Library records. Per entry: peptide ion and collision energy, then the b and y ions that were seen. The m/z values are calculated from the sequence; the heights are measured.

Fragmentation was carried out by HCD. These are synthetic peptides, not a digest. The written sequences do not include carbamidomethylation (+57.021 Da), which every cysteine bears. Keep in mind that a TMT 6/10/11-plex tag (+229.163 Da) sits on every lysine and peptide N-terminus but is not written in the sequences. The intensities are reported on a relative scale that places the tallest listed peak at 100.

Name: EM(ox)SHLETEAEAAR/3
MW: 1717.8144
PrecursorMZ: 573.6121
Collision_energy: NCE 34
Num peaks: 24
175.119 18 y1
246.156 3 y2
317.193 24 y3
359.213 7 b1
365.673 100 b4(2+)
422.215 28 b5(2+)
446.236 19 y4
486.737 37 b6(2+)
506.248 9 b2
517.273 44 y5
537.260 8 b7(2+)
563.778 6 y10(2+)
593.280 25 b3
601.782 10 b8(2+)
607.294 3 y11(2+)
637.300 8 b9(2+)
646.315 33 y6
701.822 7 b10(2+)
730.339 36 b4
747.363 87 y7
843.423 2 b5
876.406 88 y8
972.466 2 b6
989.490 35 y9

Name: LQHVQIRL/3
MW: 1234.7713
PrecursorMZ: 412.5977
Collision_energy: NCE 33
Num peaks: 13
132.102 5 y1
288.203 7 y2
304.690 34 b3(2+)
343.254 26 b1
354.224 4 b4(2+)
383.240 6 y6(2+)
401.287 11 y3
418.253 5 b5(2+)
471.313 100 b2
529.346 60 y4
608.372 29 b3
628.414 38 y5
765.473 5 y6

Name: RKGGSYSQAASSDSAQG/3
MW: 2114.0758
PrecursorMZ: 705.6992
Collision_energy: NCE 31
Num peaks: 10
204.098 33 y2
275.135 10 y3
661.883 12 b8(2+)
697.401 32 b9(2+)
732.920 53 b10(2+)
776.436 31 b11(2+)
819.952 17 b12(2+)
877.465 100 b13(2+)
920.981 85 b14(2+)
956.500 90 b15(2+)

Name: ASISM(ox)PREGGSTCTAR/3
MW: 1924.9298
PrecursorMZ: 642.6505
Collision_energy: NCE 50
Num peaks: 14
175.119 100 y1
246.156 19 y2
301.207 43 b1
347.204 10 y3
388.239 88 b2
501.323 44 b3
507.234 10 y4
588.355 49 b4
596.280 11 y11(2+)
608.282 12 y5
695.314 8 y6
752.336 13 y7
809.357 44 y8
938.400 30 y9

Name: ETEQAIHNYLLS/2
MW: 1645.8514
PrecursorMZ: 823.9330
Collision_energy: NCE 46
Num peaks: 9
110.071 70 imm(H)
359.213 9 b1
460.260 9 b2
519.775 4 b7(2+)
576.796 3 b8(2+)
589.303 35 b3
717.362 84 b4
788.399 100 b5
901.483 37 b6

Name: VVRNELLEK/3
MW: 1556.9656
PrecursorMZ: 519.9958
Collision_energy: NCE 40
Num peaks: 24
292.708 30 b3(2+)
309.705 1 y3(2+)
329.239 39 b1
349.729 14 b4(2+)
376.276 79 y1
414.250 59 b5(2+)
428.307 35 b2
430.768 2 y5(2+)
470.793 19 b6(2+)
505.318 100 y2
527.335 14 b7(2+)
565.840 3 y7(2+)
584.408 4 b3
591.856 16 b8(2+)
615.374 10 y8(2+)
618.402 81 y3
698.451 2 b4
731.486 31 y4
827.494 11 b5
860.529 8 y5
940.578 8 b6
974.572 11 y6
1053.662 5 b7
1182.704 6 b8

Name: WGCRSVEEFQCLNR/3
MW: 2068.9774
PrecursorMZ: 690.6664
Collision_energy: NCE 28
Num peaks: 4
175.119 100 y1
552.777 50 b7(2+)
617.298 100 b8(2+)
754.861 50 b10(2+)

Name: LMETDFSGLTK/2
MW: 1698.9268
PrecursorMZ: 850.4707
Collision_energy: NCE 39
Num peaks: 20
343.254 100 b1
376.276 67 y1
474.295 52 b2
477.323 55 y2
590.407 15 y3
603.337 54 b3
647.429 36 y4
704.385 15 b4
734.461 34 y5
819.412 91 b5
881.529 47 y6
966.480 15 b6
996.556 14 y7
1053.512 15 b7
1097.604 15 y8
1110.534 18 b8
1223.618 8 b9
1226.647 8 y9
1324.666 4 b10
1357.687 10 y10

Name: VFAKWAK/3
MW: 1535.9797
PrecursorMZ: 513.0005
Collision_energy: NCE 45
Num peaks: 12
329.239 99 b1
376.276 100 y1
447.313 61 y2
452.805 21 b4(2+)
476.307 55 b2
495.829 11 y4(2+)
531.347 12 y5(2+)
545.844 12 b5(2+)
547.344 40 b3
581.363 6 b6(2+)
604.881 23 y6(2+)
633.392 61 y3

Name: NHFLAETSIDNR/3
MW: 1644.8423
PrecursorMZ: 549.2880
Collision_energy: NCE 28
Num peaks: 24
175.119 8 y1
241.140 19 b2(2+)
289.162 46 y2
314.674 100 b3(2+)
344.213 5 b1
353.180 4 y6(2+)
371.216 72 b4(2+)
404.189 18 y3
406.734 52 b5(2+)
471.256 45 b6(2+)
481.272 86 b2
517.273 22 y4
521.780 16 b7(2+)
565.296 4 b8(2+)
604.305 41 y5
628.340 26 b3
679.351 8 b10(2+)
705.353 44 y6
741.424 11 b4
812.462 5 b5
834.395 35 y7
905.432 70 y8
941.504 5 b6
1018.516 24 y9

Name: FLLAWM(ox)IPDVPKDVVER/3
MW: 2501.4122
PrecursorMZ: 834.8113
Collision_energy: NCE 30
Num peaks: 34
175.119 16 y1
304.162 2 y2
377.239 13 b1
403.230 2 y3
490.323 18 b2
502.298 26 y4
536.322 14 y7(2+)
585.856 100 y8(2+)
603.407 19 b3
617.325 2 y5
643.369 1 y9(2+)
674.444 30 b4
691.896 39 y10(2+)
748.438 8 y11(2+)
821.955 4 y12(2+)
860.523 18 b5
914.995 5 y13(2+)
943.554 12 b12(2+)
950.514 7 y14(2+)
1001.068 13 b13(2+)
1007.056 11 y15(2+)
1007.559 25 b6
1050.602 2 b14(2+)
1063.598 8 y16(2+)
1071.636 14 y7
1100.136 1 b15(2+)
1120.643 13 b7
1164.657 8 b16(2+)
1170.704 6 y8
1285.731 3 y9
1332.722 12 b9
1382.784 29 y10
1431.791 1 b10
1495.868 2 y11